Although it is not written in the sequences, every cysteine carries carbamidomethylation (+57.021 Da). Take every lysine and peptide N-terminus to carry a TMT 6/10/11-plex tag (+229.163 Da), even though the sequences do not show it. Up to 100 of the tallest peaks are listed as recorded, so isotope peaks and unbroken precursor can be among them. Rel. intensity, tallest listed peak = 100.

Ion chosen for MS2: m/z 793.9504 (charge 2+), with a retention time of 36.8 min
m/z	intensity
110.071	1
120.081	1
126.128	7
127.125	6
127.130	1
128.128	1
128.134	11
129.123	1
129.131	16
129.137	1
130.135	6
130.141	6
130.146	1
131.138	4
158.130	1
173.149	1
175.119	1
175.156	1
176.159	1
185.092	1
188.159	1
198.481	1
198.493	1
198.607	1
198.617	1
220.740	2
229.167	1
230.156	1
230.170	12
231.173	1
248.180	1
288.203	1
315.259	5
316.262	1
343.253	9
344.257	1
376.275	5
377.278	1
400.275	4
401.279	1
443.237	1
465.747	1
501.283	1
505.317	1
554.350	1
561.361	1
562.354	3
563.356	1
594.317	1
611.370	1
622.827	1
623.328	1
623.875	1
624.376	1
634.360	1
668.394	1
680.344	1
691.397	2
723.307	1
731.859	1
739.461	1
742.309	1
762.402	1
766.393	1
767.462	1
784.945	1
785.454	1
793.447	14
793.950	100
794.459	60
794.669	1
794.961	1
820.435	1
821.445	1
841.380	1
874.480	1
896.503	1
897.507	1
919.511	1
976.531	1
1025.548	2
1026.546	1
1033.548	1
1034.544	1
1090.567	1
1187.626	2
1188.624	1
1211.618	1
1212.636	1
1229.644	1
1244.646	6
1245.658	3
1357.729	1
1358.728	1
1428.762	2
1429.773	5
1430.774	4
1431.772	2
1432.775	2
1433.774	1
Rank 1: IGPGGGVEEWK
Match probability: 99%
Calculated mass: 1585.8870 Da
Mass error: -0.5 ppm
Matched intensity: 85%
Backbone bonds with an ion: 10 of 10
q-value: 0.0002
Order not shown by the fragments: none
Interpreted peaks: 376.275 [y1]; 562.354 [y2]; 691.397 [y3]; 820.435 [y4]; 919.511 [y5]; 976.531 [y6]; 1033.548 [y7]; 1090.567 [y8]; 1187.626 [y9]; 594.317 [y9++]; 1244.646 [y10]; 622.827 [y10++]; 343.253 [b1]; 400.275 [b2]; 554.350 [b4]; 611.370 [b5]; 668.394 [b6]; 767.462 [b7]; 896.503 [b8]; 1025.548 [b9]; 1211.618 [b10]; 315.259 [a1]; 739.461 [a7]; 784.945 [precursor-H2O++]; 793.950 [precursor++]; 230.170 [intact tag]; 126.128 [reporter]; 127.125 [reporter]; 127.130 [reporter]; 128.128 [reporter]; 128.134 [reporter]; 129.131 [reporter]; 129.137 [reporter]; 130.135 [reporter]; 130.141 [reporter]; 130.146 [reporter]; 131.138 [reporter]; 231.173 [intact tag iso1]; 316.262 [a1 iso1]; 344.257 [b1 iso1]; 377.278 [y1 iso1]; 401.279 [b2 iso1]; 563.356 [y2 iso1]; 623.328 [y10++ iso1]; 785.454 [precursor-H2O++ iso1]; 794.459 [precursor++ iso1]; 794.961 [precursor++ iso2]; 821.445 [y4 iso1]; 897.507 [b8 iso1]; 1026.546 [b9 iso1]; 1034.544 [y7 iso1]; 1188.624 [y9 iso1]; 1245.658 [y10 iso1]

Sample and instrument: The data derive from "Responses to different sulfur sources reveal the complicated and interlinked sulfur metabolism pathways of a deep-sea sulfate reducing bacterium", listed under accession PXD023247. Sampled organism(s): Oceanidesulfovibrio marinus. Recorded for this sample: run type: fraction series; strain: CS1; material: cells. Cleaved with trypsin. Precursors were fragmented using HCD; instrument: Q Exactive Plus.